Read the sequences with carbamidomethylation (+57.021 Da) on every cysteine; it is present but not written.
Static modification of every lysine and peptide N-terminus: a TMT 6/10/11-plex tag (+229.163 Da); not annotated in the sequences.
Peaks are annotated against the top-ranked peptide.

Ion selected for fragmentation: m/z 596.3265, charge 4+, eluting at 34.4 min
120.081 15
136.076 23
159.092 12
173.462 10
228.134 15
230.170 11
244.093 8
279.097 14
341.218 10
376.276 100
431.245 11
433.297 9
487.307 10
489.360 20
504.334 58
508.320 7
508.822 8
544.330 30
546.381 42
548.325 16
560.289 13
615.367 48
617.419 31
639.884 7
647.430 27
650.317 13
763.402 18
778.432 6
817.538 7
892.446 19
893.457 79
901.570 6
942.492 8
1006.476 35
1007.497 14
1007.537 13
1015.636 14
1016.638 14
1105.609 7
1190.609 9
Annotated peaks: imm F 120.081, imm W 159.092, internal GGL 228.134, cleaved tag 230.170, internal GGLL 341.218, y(1)+ 376.276, y(2)-NH3+ 487.307, y(2)+ 504.334, y(3)+ 617.419, b(3)+ 650.317, b(4)+ 763.402, b(5)+ 892.446, y(7)+ 901.570, b(6)-CH4SO+ 942.492, b(8)+ 1190.609
Potential peptides:
1) M[Oxidation]WSIENIAFGSGGGLLQK, near certain
Modifications: oxidation on M1 | Calculated mass: 2381.2819 Da | Intensity explained: 41% | Bond coverage: 8 of 17 | Measured neutral mass: 2381.277 Da | Order taken from the database: M1-S3, N6-A8, F9-S11, G12-L15

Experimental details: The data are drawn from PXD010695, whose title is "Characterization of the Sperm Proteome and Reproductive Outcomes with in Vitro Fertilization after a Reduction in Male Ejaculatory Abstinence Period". The sample was sourced from Homo sapiens. Sample conditions: material: sperm from semen; clinical group: normal. Proteolysis: trypsin. Spectra were recorded on Orbitrap Fusion using HCD fragmentation.